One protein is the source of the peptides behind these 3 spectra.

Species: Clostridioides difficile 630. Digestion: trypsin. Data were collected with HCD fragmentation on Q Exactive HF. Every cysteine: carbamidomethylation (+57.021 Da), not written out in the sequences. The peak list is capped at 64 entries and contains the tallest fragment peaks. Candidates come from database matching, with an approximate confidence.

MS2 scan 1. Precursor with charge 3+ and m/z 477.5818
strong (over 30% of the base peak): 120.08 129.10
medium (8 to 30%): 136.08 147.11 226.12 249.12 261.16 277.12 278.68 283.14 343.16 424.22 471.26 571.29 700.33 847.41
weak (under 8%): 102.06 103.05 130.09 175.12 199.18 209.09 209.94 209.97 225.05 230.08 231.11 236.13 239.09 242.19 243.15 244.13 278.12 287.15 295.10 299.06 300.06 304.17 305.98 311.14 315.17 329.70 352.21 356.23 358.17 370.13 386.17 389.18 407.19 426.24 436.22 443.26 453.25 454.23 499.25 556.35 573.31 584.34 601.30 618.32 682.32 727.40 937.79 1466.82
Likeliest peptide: IKNDIFEFYNK [99%]
Ion assignments:
m/z 147.11: y1
m/z 261.16: y2
m/z 424.22: y3
m/z 571.29: y4
m/z 700.33: y5
m/z 847.41: y6
m/z 242.19: b2
m/z 356.23: b3
m/z 471.26: b4
m/z 236.13: b4^2
m/z 584.34: b5
m/z 129.10: y1-H2O
m/z 130.09: y1-NH3
m/z 243.15: y2-H2O
m/z 244.13: y2-NH3
m/z 407.19: y3-NH3
m/z 682.32: y5-H2O
m/z 453.25: b4-H2O
m/z 454.23: b4-NH3
m/z 443.26: a4
m/z 556.35: a5
m/z 230.08: internal-ND
m/z 249.12: internal-FE-CO
m/z 277.12: internal-FE
m/z 278.12: internal-YN
m/z 283.14: internal-FY-CO
m/z 311.14: internal-FY
m/z 343.16: internal-NDI
m/z 358.17: internal-KND
m/z 102.06: imm E
m/z 120.08: imm F
m/z 136.08: imm Y

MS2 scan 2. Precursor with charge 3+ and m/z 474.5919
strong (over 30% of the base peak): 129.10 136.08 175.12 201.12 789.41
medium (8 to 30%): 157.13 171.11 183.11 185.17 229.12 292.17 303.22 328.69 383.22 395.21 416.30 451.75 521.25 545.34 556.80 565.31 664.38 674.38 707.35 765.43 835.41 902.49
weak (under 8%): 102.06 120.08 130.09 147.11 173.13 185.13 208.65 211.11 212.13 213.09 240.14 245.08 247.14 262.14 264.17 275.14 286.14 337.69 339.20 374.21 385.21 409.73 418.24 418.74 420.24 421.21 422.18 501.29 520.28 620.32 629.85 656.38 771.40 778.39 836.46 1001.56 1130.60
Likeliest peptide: YKEVIDEEIKR [99%]
Ion assignments:
m/z 175.12: y1
m/z 303.22: y2
m/z 416.30: y3
m/z 208.65: y3^2
m/z 545.34: y4
m/z 674.38: y5
m/z 337.69: y5^2
m/z 789.41: y6
m/z 395.21: y6^2
m/z 902.49: y7
m/z 451.75: y7^2
m/z 1001.56: y8
m/z 501.29: y8^2
m/z 1130.60: y9
m/z 629.85: y10^2
m/z 420.24: y10^3
m/z 292.17: b2
m/z 421.21: b3
m/z 211.11: b3^2
m/z 520.28: b4
m/z 656.38: y5-H2O
m/z 328.69: y5-H2O^2
m/z 771.40: y6-H2O
m/z 556.80: y9-H2O^2
m/z 275.14: b2-NH3
m/z 264.17: a2
m/z 201.12: internal-EV-CO
m/z 229.12: internal-EV
m/z 245.08: internal-DE
m/z 102.06: imm E
m/z 136.08: imm Y
Another precursor seems to contribute: LATVFKDR [z=2] - b2 185.13, y3 418.24, y4 565.31, y5 664.38, y6 765.43, y7 836.46

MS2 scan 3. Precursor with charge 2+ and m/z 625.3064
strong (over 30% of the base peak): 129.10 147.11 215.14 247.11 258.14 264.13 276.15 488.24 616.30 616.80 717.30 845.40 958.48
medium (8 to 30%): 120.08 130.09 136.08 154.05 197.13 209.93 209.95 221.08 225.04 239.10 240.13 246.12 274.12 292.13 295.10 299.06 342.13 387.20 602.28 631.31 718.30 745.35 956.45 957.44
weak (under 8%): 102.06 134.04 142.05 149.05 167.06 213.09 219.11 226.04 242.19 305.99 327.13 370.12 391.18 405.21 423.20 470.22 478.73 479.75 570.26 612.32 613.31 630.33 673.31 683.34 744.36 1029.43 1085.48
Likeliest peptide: QYLKDNPDEK [99%]
Ion assignments:
m/z 147.11: y1
m/z 276.15: y2
m/z 391.18: y3
m/z 488.24: y4
m/z 602.28: y5
m/z 717.30: y6
m/z 845.40: y7
m/z 423.20: y7^2
m/z 958.48: y8
m/z 479.75: y8^2
m/z 292.13: b2
m/z 405.21: b3
m/z 129.10: y1-H2O
m/z 130.09: y1-NH3
m/z 258.14: y2-H2O
m/z 470.22: y4-H2O
m/z 274.12: b2-H2O
m/z 387.20: b3-H2O
m/z 630.33: b5-H2O
m/z 631.31: b5-NH3
m/z 744.36: b6-H2O
m/z 745.35: b6-NH3
m/z 956.45: b8-H2O
m/z 957.44: b8-NH3
m/z 478.73: b8-H2O^2
m/z 1085.48: b9-H2O
m/z 264.13: a2
m/z 616.30: precursor-H2O^2
m/z 616.80: precursor-NH3^2
m/z 213.09: internal-PD
m/z 242.19: internal-LK
m/z 327.13: internal-DNP
m/z 342.13: internal-PDE
m/z 102.06: imm E
m/z 136.08: imm Y

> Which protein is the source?
Copper amine oxidase domain-containing protein (CD630_05430, Q188Y8).

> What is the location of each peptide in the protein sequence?
IKNDIFEFYNK (113-123), QYLKDNPDEK (130-139), YKEVIDEEIKR (202-212).

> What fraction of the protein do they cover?
They cover 32 of 287 residues (11%).